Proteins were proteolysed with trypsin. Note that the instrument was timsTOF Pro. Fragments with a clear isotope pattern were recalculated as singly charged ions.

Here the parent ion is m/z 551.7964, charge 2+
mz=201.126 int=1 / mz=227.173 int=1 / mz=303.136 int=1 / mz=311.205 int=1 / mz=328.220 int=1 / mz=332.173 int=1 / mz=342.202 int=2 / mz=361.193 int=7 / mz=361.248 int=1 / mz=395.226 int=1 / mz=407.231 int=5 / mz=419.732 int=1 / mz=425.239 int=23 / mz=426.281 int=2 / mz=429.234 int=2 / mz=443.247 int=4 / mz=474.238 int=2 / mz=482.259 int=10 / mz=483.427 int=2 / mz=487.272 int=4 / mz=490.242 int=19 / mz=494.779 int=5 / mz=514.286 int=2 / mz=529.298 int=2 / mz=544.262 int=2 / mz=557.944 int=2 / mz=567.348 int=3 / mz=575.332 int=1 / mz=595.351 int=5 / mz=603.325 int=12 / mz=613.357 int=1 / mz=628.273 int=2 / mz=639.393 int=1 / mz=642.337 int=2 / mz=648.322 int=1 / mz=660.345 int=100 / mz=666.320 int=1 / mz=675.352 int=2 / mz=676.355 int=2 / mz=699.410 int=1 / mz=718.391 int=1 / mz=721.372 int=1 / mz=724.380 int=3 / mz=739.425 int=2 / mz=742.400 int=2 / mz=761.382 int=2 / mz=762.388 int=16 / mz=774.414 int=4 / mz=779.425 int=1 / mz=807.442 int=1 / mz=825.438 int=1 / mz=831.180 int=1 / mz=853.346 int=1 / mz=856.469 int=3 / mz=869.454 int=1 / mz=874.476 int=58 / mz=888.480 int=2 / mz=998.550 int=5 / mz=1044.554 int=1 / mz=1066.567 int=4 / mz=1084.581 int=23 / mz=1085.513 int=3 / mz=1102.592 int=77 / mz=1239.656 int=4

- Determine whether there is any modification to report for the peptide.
  Yes: hydroxyisobutyrylation on K3.

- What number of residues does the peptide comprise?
  Residue count: 8.

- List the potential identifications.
  1. EVK(+86.04)GLEWR (fairly high, 90%)

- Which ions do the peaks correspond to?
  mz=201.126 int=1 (a2) / mz=227.173 int=1 (unassigned) / mz=303.136 int=1 (unassigned) / mz=311.205 int=1 (unassigned) / mz=328.220 int=1 (unassigned) / mz=332.173 int=1 (unassigned) / mz=342.202 int=2 (unassigned) / mz=361.193 int=7 (y2) / mz=361.248 int=1 (unassigned) / mz=395.226 int=1 (unassigned) / mz=407.231 int=5 (unassigned) / mz=419.732 int=1 (unassigned) / mz=425.239 int=23 (b3-18) / mz=426.281 int=2 (unassigned) / mz=429.234 int=2 (y6-17^2) / mz=443.247 int=4 (b3) / mz=474.238 int=2 (unassigned) / mz=482.259 int=10 (b4-18) / mz=483.427 int=2 (unassigned) / mz=487.272 int=4 (y7^2) / mz=490.242 int=19 (y3) / mz=494.779 int=5 (unassigned) / mz=514.286 int=2 (internal K(+86.04)GLE) / mz=529.298 int=2 (unassigned) / mz=544.262 int=2 (unassigned) / mz=557.944 int=2 (unassigned) / mz=567.348 int=3 (unassigned) / mz=575.332 int=1 (unassigned) / mz=595.351 int=5 (b5-18) / mz=603.325 int=12 (y4) / mz=613.357 int=1 (b5) / mz=628.273 int=2 (unassigned) / mz=639.393 int=1 (unassigned) / mz=642.337 int=2 (y5-18) / mz=648.322 int=1 (unassigned) / mz=660.345 int=100 (y5) / mz=666.320 int=1 (unassigned) / mz=675.352 int=2 (unassigned) / mz=676.355 int=2 (unassigned) / mz=699.410 int=1 (unassigned) / mz=718.391 int=1 (unassigned) / mz=721.372 int=1 (unassigned) / mz=724.380 int=3 (b6-18) / mz=739.425 int=2 (unassigned) / mz=742.400 int=2 (b6) / mz=761.382 int=2 (unassigned) / mz=762.388 int=16 (unassigned) / mz=774.414 int=4 (unassigned) / mz=779.425 int=1 (unassigned) / mz=807.442 int=1 (unassigned) / mz=825.438 int=1 (unassigned) / mz=831.180 int=1 (unassigned) / mz=853.346 int=1 (unassigned) / mz=856.469 int=3 (y6-18) / mz=869.454 int=1 (unassigned) / mz=874.476 int=58 (y6) / mz=888.480 int=2 (unassigned) / mz=998.550 int=5 (unassigned) / mz=1044.554 int=1 (unassigned) / mz=1066.567 int=4 (unassigned) / mz=1084.581 int=23 (unassigned) / mz=1085.513 int=3 (unassigned) / mz=1102.592 int=77 (parent) / mz=1239.656 int=4 (unassigned)

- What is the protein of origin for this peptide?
  Sulfite oxidase, mitochondrial (Suox, Q8R086), residues 278 to 285.

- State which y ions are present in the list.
  y2, y3, y4, y5, y6 and y7.

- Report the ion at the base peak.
  The peak at m/z 660.345 is y5: the last 5 residues (GLEWR), charge 1+.

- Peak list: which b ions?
  b3, b5 and b6.